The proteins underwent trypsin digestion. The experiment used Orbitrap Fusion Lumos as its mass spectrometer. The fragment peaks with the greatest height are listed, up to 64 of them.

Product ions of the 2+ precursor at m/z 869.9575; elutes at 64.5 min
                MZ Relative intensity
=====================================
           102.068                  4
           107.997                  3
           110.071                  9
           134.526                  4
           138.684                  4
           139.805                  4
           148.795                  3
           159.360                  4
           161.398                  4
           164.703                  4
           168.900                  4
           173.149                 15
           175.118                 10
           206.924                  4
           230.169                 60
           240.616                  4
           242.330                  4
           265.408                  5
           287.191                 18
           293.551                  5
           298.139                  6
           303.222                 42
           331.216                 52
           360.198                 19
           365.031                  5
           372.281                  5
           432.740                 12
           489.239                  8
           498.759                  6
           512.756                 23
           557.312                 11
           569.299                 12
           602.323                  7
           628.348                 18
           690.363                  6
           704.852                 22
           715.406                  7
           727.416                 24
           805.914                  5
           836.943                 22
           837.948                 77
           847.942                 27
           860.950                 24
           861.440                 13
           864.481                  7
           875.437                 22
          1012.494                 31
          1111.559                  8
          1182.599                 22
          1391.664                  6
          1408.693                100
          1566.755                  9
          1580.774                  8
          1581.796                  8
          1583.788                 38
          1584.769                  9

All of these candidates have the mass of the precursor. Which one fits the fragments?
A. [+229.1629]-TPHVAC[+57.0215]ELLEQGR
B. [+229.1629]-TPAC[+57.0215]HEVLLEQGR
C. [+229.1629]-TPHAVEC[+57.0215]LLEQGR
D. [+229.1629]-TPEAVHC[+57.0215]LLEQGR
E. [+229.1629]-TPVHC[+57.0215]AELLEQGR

It's D: [+229.1629]-TPEAVHC[+57.0215]LLEQGR.

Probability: 99%
Matched peaks: 110.071 is H immonium, 175.118 is y(1), 230.169 is whole tag, 298.139 is int. PEA, 303.222 is a(1), 331.216 is b(1), 360.198 is y(3), 432.740 is b(6)^2, 489.239 is y(4), 512.756 is b(7)^2, 557.312 is b(3), 569.299 is b(8)^2, 602.323 is y(5), 628.348 is b(4), 690.363 is b(10)^2, 704.852 is y(12)^2, 715.406 is y(6), 727.416 is b(5), 860.950 is prec-H2O^2, 861.440 is prec-NH3^2, 864.481 is b(6), 875.437 is y(7), 1012.494 is y(8), 1111.559 is y(9), 1182.599 is y(10), 1391.664 is y(12)-NH3, 1408.693 is y(12)